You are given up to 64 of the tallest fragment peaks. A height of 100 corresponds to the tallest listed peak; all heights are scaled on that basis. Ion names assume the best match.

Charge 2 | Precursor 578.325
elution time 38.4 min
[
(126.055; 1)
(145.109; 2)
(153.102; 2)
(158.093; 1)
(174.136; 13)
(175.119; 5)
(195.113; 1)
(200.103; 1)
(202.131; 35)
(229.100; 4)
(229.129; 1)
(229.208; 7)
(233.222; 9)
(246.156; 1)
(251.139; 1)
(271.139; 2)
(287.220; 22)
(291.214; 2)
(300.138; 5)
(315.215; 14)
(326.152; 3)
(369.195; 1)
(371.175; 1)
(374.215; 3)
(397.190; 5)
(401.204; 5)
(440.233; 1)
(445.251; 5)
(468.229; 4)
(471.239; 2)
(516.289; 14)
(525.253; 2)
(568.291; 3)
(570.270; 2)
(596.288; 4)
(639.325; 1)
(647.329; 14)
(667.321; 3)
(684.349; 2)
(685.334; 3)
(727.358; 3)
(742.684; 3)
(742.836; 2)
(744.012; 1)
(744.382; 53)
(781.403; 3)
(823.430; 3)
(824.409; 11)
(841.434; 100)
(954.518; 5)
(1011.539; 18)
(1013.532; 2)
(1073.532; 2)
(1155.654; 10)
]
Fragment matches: y1 (175.119) | y2 (246.156) | y4 (374.215) | y5 (445.251) | y6 (516.289) | y7 (647.329) | y8 (744.382) | y9 (841.434) | y10 (954.518) | b1 (202.131) | b2 (315.215) | y1-NH3 (158.093) | y2-NH3 (229.129) | y8-NH3 (727.358) | y9-NH3 (824.409) | a1 (174.136) | a2 (287.220) | internal PP (195.113) | internal AAG (200.103) | internal PM (229.100) | internal AAGA (271.139) | internal PMA (300.138) | internal PPM (326.152) | internal PMAA (371.175) | internal PPMA (397.190) | internal PPMAA (468.229) | internal PPMAAG (525.253) | whole tag (145.109)
Best hit: [+144.1021]-GIPPMAAGAAR - confident
Modifications: an iTRAQ 4-plex tag on the N-terminus; Calculated mass: 1154.6352 Da; Cleavages seen: 9 of 10; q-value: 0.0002; Species: Neisseria gonorrhoeae; Precursor neutral mass: 1154.635 Da; Order not fixed by the main ion series: G8-A9

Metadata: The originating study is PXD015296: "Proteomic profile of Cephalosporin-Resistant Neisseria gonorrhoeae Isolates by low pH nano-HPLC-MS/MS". Material from Neisseria gonorrhoeae was analysed. The study compares the whole-cell proteomes of three extended-spectrum cephalosporin-resistant Neisseria gonorrhoeae clinical isolates with the susceptible reference strain ATCC 49226 to explore resistance mechanisms. All four strains were labelled with iTRAQ 4plex, mixed, and fractionated by high-pH reversed-phase chromatography before low-pH nano-LC-MS/MS. Experimental condition: material: cells; medium: GC agar; time: 20 h growth; extract: whole-cell lysate, tryptic peptides; itraq channels: reference strain ATCC 49226 (114) and three cephalosporin-resistant clinical isolates (115, 116, 117). Digestion enzyme: trypsin. The instrument in this experiment was Q Exactive.